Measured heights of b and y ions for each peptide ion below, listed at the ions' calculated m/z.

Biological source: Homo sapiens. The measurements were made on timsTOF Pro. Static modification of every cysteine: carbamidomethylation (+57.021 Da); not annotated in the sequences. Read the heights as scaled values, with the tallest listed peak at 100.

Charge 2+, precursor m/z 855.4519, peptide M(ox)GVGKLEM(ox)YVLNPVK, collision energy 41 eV
304.133	38	b3+
343.234	100	y3+
361.154	20	b4+
457.277	56	y4+
489.249	53	b5+
570.361	40	y5+
602.333	25	b6+
669.429	16	y6+
731.376	15	b7+
832.493	29	y7+
878.411	29	b8+
979.528	11	y8+
1041.474	19	b9+
1108.571	24	y9+
1140.543	27	b10+
1253.627	33	b11+
1367.670	11	b12+
1406.771	29	y12+
1464.723	6	b13+

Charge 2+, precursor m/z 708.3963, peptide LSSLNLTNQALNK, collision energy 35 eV
374.240	56	y3+
445.277	74	y4+
515.282	50	b5+
573.336	11	y5+
628.366	26	b6+
687.378	100	y6+
729.414	44	b7+
788.426	53	y7+
901.510	22	y8+
1015.553	49	y9+
1128.637	21	y10+
1155.637	23	b11+
1215.669	43	y11+
1302.701	30	y12+

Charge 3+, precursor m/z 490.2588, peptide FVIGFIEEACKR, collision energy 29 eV
332.166	52	y5++
396.687	55	y6++
453.229	79	y7++
463.245	42	y3+
526.763	37	y8++
534.282	66	y4+
555.274	57	y9++
611.816	7	y10++
661.350	92	y11++
663.324	84	y5+
792.367	76	y6+
905.451	100	y7+
1109.541	30	y9+

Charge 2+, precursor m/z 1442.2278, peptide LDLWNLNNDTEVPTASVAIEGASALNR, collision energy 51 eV
473.283	75	y4+
560.315	65	y5+
631.352	57	y6+
688.374	56	y7+
755.409	53	b6+
817.416	49	y8+
869.452	67	b7+
983.495	28	b8+
1001.537	56	y10+
1098.521	100	b9+
1187.638	12	y12+
1427.680	43	b12+
1456.775	53	y15+
1555.844	27	y16+

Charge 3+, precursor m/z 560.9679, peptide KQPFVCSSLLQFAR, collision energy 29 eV
246.156	39	y2+
257.161	53	b2+
393.224	36	y3+
501.282	19	b4+
521.283	48	y4+
600.350	82	b5+
634.367	100	y5+
664.345	22	y11++
747.451	51	y6+
760.381	38	b6+
834.483	34	y7+
847.413	44	b7+
921.515	46	y8+
934.445	35	b8+
1047.529	37	b9+
1081.546	27	y9+
1327.683	21	y11+